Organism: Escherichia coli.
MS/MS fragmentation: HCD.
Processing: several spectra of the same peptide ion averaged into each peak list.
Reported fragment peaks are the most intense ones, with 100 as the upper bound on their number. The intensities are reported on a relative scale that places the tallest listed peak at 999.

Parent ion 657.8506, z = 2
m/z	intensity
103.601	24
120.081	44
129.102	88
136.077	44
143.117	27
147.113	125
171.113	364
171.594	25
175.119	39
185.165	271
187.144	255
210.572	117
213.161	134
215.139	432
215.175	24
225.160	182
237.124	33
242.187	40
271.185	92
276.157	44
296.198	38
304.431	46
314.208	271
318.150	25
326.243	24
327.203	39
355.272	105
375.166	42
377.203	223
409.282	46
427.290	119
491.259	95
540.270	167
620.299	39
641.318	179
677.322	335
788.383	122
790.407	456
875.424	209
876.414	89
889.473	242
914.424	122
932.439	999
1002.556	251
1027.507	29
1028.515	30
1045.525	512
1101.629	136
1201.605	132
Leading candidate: LGVIGSFTYTEK, probability 99%
Modifications: none | Molecular formula: C61H95N13O19 | Intensity explained: 54% | Protein match: Outer membrane protein X (ompX, P0A917) | Organism: Escherichia coli | Residues whose order the peaks leave open: none
Peaks accounted for:
y8 932.44
y9 1045.53
b2 171.11
int. VI-CO 185.17
y3 377.20
y7 875.42
y5 641.32
y4 540.27
int. VI 213.16
y11 1201.61
y1 147.11
y6 788.38
y8-H2O 914.42
y7 M+1 876.41
y1-H2O 129.10
immonium F 120.08
immonium Y 136.08
y2 276.16
a3 242.19
int. GVIG 327.20
y9-H2O M+1 1028.52
y9-H2O 1027.51
a2 143.12